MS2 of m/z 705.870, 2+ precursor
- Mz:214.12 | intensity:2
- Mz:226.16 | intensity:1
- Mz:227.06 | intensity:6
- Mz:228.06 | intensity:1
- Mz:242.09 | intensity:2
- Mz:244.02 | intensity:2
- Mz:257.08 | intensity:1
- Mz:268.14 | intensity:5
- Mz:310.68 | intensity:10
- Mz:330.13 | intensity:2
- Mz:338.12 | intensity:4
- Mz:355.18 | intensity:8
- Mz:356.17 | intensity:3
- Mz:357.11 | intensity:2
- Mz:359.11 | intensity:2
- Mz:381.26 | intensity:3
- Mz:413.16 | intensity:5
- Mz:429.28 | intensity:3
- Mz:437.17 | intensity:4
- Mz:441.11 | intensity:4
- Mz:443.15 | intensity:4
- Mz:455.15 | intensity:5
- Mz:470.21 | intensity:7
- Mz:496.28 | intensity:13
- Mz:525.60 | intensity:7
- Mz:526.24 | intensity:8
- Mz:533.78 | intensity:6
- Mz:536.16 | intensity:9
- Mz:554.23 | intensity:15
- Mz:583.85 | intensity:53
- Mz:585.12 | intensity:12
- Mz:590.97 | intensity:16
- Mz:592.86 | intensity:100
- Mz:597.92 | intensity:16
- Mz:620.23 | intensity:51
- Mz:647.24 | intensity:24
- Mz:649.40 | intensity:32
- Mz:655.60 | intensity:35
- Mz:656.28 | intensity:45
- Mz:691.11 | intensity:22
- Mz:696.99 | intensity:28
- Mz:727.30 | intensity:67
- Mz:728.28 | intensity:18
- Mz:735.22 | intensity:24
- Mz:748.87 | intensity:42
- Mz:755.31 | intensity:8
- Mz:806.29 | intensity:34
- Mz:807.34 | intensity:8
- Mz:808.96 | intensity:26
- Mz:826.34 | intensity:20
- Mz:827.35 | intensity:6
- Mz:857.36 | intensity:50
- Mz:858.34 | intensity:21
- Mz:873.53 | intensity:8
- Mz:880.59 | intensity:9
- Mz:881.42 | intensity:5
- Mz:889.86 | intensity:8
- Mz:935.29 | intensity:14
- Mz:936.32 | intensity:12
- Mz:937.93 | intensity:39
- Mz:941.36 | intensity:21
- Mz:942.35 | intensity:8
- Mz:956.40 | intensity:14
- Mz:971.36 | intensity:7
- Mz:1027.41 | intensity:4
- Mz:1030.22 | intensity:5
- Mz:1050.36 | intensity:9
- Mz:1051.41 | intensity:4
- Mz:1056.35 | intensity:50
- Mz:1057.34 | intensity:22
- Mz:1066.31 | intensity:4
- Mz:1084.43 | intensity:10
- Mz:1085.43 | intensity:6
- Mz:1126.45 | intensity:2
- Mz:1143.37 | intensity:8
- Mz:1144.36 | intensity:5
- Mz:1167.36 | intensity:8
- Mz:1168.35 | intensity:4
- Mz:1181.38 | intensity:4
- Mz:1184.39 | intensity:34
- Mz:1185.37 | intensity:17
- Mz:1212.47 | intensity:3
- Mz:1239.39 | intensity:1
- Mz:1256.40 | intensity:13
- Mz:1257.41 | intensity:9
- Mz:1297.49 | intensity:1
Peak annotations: 268.14 -> y2 +IK(+8.01) | 381.26 -> y3 +I | 496.28 -> y4 +D | 656.28 -> y5 +C(+57.02) | 727.30 -> y6 +A | 826.34 -> y7 +V | 941.36 -> y8 +D | 1056.35 -> y9 +D | 1184.39 -> y10 +Q | 592.86 -> y10(2+) | 649.40 -> y11(2+) +L | 227.06 -> b2 +IL | 355.18 -> b3 +Q | 470.21 -> b4 +D | 585.12 -> b5 +D | 755.31 -> b7 +VA | 1030.22 -> b9 +C(+57.02)D | 1143.37 -> b10 +I | 1256.40 -> b11 +I | 1167.36 -> y10-NH3 | 583.85 -> y10-H2O(2+) | 338.12 -> b3-NH3 | 1126.45 -> b10-NH3 | 696.99 -> prec-H2O(2+) | 356.17 -> b3 13C | 728.28 -> y6 13C | 827.35 -> y7 13C | 942.35 -> y8 13C | 1057.34 -> y9 13C | 1144.36 -> b10 13C | 1168.35 -> y10-NH3 13C | 1185.37 -> y10 13C | 1257.41 -> b11 13C
Proposed sequence: ILQDDVAC(+57.02)DIIK(+8.01)
Estimated probability: 0.99
PTMs: carbamidomethylation on C8 and a heavy SILAC label on K12 | Molecular formula: C54[13C]6H103N13[15N]2O21S | Share of listed intensity explained: 51% | Cleavages seen: 11 of 11 | Source protein: KRR1 small subunit processome component homolog (KRR1, Q13601) | Position in protein: 135-146 | Protein's organism: Homo sapiens | Order not fixed by the main ion series: none

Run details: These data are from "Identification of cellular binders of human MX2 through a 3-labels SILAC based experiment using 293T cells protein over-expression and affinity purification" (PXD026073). Biological source: Homo sapiens. The study searches for cellular proteins that bind the interferon-induced antiviral protein MX2 in human 293T cells. Tagged MX2, MX1, the MX2 R11-13A mutant, GFP or GFP fused to the MX2 amino-terminal domain, or empty vector were over-expressed in cells labelled by 3-plex SILAC, affinity purified, pooled and compared by binding protein ratios. The sample: strain: 293T; material: cell lysate; extract: streptavidin affinity purification. Digested with trypsin. Spectra were acquired on LTQ Orbitrap Velos. Low-resolution MS/MS; allow 0.5 m/z on fragment masses.